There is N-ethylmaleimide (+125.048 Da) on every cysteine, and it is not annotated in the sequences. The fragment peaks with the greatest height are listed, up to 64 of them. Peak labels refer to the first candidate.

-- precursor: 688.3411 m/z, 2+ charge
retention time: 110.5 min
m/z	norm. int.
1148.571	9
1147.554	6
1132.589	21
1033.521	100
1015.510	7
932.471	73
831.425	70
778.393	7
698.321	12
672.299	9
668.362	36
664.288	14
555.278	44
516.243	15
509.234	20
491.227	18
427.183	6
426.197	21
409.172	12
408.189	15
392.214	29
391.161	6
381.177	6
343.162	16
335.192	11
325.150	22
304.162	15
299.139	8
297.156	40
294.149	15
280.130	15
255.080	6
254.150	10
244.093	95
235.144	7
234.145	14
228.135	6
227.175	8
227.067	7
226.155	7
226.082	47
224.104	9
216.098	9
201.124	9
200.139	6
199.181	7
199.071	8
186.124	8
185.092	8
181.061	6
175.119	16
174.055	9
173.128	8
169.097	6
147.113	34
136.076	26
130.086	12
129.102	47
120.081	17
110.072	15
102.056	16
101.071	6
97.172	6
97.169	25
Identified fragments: y9 1033.521; b2 244.093; y8 932.471; y7 831.425; y1-18 129.102; b2-18 226.082; y5 555.278; y6 668.362; y1 147.113; y4 392.214; immonium Y 136.076; b3-18 325.150; y10 1132.589; b4-18 426.197; b3 343.162; a1 102.056; y2 234.145; YGTS internal 409.172; y1-17 130.086; y3 335.192; VT internal 201.124; a2 216.098; VT-28 internal 173.128; y9-18 1015.510; b2-17 227.067; b4-17 427.183
Peptide call: ENVTTYLYGTSK
Chance of being right: 99%
Close rivals: none close
PTMs: none; Formula: C61H94N14O22; Precursor error: +0.7 ppm; Explained intensity: 65%; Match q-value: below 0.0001; Source protein: Proteasome-associated protein ECM29 homolog (CG8858, Q9V677); Measured neutral mass: 1374.668 Da; Order taken from the database: E1-N2

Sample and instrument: Material from Drosophila melanogaster was analysed. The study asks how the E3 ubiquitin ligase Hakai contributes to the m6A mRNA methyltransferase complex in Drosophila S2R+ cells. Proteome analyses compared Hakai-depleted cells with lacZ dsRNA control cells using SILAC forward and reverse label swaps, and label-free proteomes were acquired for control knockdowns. Digestion enzyme: trypsin. The mass spectrometer used was Q Exactive Plus, with HCD as the fragmentation method.